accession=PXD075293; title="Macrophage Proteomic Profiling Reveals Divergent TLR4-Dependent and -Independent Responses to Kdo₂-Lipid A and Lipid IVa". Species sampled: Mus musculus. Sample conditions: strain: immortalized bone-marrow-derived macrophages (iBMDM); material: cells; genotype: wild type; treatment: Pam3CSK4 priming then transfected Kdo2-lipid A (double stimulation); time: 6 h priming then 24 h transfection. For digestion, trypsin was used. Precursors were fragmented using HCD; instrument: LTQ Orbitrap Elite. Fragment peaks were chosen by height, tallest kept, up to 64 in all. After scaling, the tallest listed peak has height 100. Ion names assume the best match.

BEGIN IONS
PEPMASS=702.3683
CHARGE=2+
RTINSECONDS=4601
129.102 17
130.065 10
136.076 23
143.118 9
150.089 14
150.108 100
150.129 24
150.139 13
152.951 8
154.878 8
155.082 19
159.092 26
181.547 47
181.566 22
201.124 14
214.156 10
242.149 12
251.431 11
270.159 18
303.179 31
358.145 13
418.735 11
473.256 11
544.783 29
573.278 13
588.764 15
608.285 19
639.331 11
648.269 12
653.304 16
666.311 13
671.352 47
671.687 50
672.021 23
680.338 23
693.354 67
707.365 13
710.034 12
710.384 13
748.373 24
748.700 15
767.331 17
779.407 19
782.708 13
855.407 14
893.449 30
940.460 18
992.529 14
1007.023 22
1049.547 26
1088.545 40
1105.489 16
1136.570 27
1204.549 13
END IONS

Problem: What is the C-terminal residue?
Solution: Arginine, R.

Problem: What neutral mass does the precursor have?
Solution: 1402.722 Da [(m/z − 1.00728) × 2].

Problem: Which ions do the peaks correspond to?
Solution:
- y2, 303.179
- y5, 680.338
- y6, 779.407
- y7, 893.449
- y8, 992.529
- y9, 1049.547
- y10, 1136.570
- b2, 155.082
- b8-NH3, 707.365
- immonium Y, 136.076

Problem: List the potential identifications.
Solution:
* GPLSGVNVVYDQR (confidence 99%)

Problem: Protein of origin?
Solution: Transformer-2 protein homolog alpha (Tra2a, Q6PFR5), residues 141 to 153.